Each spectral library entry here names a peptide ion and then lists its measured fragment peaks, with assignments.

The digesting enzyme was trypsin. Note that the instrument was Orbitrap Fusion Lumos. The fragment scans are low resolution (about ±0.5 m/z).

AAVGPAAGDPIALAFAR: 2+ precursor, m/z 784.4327
#1 393.26 1166 y3
#2 412.19 1656
#3 469.37 1616
#4 552.53 1116
#5 569.65 1726
#6 574.02 1434
#7 577.38 1545 y5
#8 591.44 1085
#9 605.50 1128
#10 608.90 1274
#11 622.06 1055
#12 631.96 1135
#13 635.62 3559 y13²⁺
#14 639.43 1172
#15 648.44 2590 y6
#16 652.83 1086
#17 663.61 1059
#18 664.47 2005
#19 669.76 1484
#20 672.60 1183
#21 681.77 1452
#22 687.07 1337
#23 700.37 1286
#24 703.45 1772
#25 706.55 1282
#26 709.23 1265
#27 712.96 1568
#28 730.39 1756
#29 747.85 1787
#30 755.41 1608
#31 766.19 3569
#32 766.95 1883
#33 773.54 1839
#34 858.57 9999 y8
#35 973.55 2153 y9
#36 1030.66 7797 y10
#37 1101.64 4162 y11
#38 1172.83 2232 y12
#39 1269.76 3774 y13
#40 1326.84 3110 y14
Certainty: secure, 99%

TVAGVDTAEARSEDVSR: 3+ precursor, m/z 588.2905
#1 173.12 1055 a2
#2 201.15 414 b2
#3 272.29 108 b3
#4 361.22 306 y3
#5 460.46 195
#6 488.50 115
#7 534.79 156
#8 571.26 240
#9 579.00 135
#10 580.00 259 b12²⁺
#11 611.01 726 y11²⁺
#12 668.41 1086 y12²⁺
#13 718.01 526 y13²⁺
#14 746.58 2361 y14²⁺
#15 760.97 101
#16 773.10 366 y15-H2O²⁺
#17 782.11 9999 y15²⁺
#18 831.62 266 y16²⁺
#19 1131.56 104
#20 1202.62 430 y11-H2O
Certainty: secure, 99%

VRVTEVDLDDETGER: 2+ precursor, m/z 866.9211
#1 210.04 778
#2 327.30 1507 a3
#3 462.32 1097 y4
#4 523.44 2010
#5 582.35 1415
#6 585.44 1116 b5
#7 591.36 2252 y5
#8 684.45 744 b6
#9 700.55 742
#10 706.33 2817 y6
#11 731.46 854
#12 739.92 2614
#13 742.74 931
#14 747.16 1720
#15 763.44 1599
#16 767.41 892
#17 783.50 980
#18 794.52 778
#19 799.51 3784 b7
#20 821.24 898
#21 831.85 1252
#22 845.19 2236
#23 849.55 1207
#24 858.10 3696 prec-H2O²⁺
#25 892.53 1026
#26 934.47 3850 y8
#27 1027.65 3276 b9
#28 1049.47 1282 y9
#29 1055.56 1154
#30 1142.62 3835 b10
#31 1148.59 1401 y10
#32 1152.62 9999
#33 1267.66 1752
#34 1271.70 1645 b11
#35 1277.66 873 y11
#36 1378.76 1769 y12
#37 1381.73 956
#38 1477.74 3850 y13
#39 1558.85 1614 b14
#40 1565.85 1858
Certainty: secure, 99%